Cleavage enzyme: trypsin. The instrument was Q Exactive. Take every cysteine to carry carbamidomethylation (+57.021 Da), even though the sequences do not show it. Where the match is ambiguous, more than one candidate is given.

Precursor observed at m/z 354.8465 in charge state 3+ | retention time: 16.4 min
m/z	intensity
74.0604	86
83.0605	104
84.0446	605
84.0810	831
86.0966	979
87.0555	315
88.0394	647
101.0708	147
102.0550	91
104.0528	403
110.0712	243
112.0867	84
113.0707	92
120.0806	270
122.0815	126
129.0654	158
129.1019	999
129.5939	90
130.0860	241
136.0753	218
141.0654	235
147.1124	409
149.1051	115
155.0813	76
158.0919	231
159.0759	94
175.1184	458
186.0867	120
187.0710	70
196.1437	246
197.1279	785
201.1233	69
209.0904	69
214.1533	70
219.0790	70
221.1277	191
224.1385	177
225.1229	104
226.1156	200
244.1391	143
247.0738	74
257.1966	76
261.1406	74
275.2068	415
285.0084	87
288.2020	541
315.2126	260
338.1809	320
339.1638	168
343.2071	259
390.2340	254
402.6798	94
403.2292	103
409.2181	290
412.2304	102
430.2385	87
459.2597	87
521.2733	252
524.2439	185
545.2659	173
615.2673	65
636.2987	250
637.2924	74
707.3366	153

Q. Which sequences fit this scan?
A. QLNADMDKK (prob. 0.99)

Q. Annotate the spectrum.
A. 74.06 y1 2+ | 84.04 imm Q-NH3 | 84.08 imm K-NH3 | 86.10 imm L/I | 87.06 imm N | 88.04 imm D | 101.07 a1 | 104.05 imm M | 129.10 y1-H2O | 129.59 y2-NH3 2+ | 130.09 y1-NH3 | 147.11 y1 | 214.15 a2 | 224.14 b2-H2O | 225.12 b2-NH3 | 257.20 y2-H2O | 261.14 y4 2+ | 275.21 y2 | 338.18 b3-H2O | 339.16 b3-NH3 | 390.23 y3 | 402.68 y7-NH3 2+ | 409.22 b4-H2O | 521.27 y4 | 524.24 b5-H2O | 636.30 y5 | 707.34 y6

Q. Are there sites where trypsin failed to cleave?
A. Missed cleavages: 1; C-terminal to K8.